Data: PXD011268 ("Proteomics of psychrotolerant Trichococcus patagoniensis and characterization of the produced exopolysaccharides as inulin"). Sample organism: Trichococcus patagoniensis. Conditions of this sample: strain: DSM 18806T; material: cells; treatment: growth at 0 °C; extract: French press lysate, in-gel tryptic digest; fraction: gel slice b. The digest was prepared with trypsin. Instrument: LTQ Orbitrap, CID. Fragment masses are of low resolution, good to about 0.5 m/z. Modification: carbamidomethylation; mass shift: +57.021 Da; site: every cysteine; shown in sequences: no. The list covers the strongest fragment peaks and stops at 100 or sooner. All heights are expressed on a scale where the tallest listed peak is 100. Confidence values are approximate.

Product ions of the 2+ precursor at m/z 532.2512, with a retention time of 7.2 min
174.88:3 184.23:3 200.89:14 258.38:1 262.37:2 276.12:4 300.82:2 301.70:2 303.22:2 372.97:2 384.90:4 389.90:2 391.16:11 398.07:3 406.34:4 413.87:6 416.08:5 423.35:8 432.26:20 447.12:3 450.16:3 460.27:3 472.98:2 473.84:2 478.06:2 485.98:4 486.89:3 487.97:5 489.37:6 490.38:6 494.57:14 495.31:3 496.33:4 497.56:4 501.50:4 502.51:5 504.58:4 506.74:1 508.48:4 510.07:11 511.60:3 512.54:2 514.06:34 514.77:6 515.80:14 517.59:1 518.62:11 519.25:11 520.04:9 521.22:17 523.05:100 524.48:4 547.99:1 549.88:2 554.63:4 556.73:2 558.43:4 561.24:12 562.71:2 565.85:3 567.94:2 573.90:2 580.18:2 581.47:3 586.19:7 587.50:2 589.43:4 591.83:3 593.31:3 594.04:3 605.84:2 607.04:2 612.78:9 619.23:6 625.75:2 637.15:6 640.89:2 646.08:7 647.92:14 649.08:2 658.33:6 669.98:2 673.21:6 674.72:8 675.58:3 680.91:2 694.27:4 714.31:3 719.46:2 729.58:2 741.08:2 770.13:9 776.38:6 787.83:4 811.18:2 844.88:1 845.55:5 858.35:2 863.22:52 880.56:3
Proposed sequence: AESQSAVDEK, almost certain, 99%
Mass error: +4.6 ppm
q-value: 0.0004
From protein: Phosphoglucomutase (C8U37_106131, A0A2T5IMG8)
Residues: 552-561
Protein's organism: Trichococcus patagoniensis
Observed mass: 1062.488 Da
Order not fixed by the main ion series: A1-E2, A6-V7, E9-K10
Marked peaks: 276.12 (y2), 391.16 (y3), 561.24 (y5), 776.38 (y7), 863.22 (y8), 432.26 (y8^2+), 200.89 (b2), 416.08 (b4), 673.21 (b7), 423.35 (y8-H2O^2+), 398.07 (b4-H2O), 770.13 (b8-H2O), 523.05 (parent-H2O^2+)